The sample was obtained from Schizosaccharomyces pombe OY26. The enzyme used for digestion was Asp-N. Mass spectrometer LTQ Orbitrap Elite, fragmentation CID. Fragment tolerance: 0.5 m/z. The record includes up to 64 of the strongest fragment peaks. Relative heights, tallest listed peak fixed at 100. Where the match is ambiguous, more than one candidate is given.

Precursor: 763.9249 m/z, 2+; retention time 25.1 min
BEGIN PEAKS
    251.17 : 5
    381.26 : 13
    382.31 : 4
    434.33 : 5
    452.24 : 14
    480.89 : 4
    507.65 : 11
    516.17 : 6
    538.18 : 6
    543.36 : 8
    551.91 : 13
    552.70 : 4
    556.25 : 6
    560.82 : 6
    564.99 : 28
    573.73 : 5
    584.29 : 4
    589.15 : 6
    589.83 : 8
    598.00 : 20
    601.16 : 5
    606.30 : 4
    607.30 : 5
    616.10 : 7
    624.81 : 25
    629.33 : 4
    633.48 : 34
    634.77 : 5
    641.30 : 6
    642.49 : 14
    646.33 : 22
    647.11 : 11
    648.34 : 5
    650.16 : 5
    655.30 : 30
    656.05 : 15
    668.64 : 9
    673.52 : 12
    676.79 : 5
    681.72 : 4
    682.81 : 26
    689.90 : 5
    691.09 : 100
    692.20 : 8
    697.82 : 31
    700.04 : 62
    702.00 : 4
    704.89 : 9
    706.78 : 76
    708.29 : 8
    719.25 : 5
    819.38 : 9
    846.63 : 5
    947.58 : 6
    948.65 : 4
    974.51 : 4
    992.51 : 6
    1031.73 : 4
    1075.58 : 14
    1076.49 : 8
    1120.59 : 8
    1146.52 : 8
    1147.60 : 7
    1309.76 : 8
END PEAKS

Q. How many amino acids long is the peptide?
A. Peptide length = 12 residues.

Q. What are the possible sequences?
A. DYKKRQQKAYAK, 0.99

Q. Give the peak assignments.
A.
381.26 → y3 +YAK
452.24 → y4 +A
708.29 → y6 +QK
992.51 → y8 +RQ
1120.59 → y9 +K
560.82 → y9²⁺
624.81 → y10²⁺ +K
706.78 → y11²⁺ +Y
819.38 → b6
947.58 → b7 +Q
1075.58 → b8 +K
1146.52 → b9 +A
1309.76 → b10 +Y
655.30 → b10²⁺
691.09 → b11²⁺ +A
974.51 → y8-H2O
251.17 → a2
382.31 → y3 isotope
948.65 → b7 isotope
1076.49 → b8 isotope
1147.60 → b9 isotope